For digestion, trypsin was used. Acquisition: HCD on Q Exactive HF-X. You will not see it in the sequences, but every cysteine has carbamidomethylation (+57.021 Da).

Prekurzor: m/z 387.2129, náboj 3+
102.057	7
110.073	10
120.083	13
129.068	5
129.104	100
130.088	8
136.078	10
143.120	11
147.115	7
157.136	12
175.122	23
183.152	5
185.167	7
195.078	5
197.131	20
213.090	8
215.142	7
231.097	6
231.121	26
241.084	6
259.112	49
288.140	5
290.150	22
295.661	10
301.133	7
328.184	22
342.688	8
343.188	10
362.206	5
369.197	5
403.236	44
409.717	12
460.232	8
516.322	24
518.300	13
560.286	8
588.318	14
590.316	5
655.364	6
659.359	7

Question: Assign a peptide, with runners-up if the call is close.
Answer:
1) ELVYHGVTGGK (confident)

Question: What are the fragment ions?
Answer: [(102.057, "a1"), (110.073, "H immonium"), (129.104, "y1-H2O"), (130.088, "y1-NH3"), (136.078, "Y immonium"), (147.115, "y1"), (215.142, "a2"), (328.184, "y7^2+"), (362.206, "y4"), (409.717, "y8^2+"), (518.300, "y6"), (655.364, "y7")]

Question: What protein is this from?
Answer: beta-glucosidase (BTBSAS_30006, A0A2X0QX07, Brochothrix thermosphacta), residues 276 to 286; the same sequence is also encoded elsewhere (other genes: 1).

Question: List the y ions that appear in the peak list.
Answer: y1, y4, y6, y7 and y8.

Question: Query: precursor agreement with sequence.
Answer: The m/z should be 387.2084 in theory, so the error is +11.7 ppm.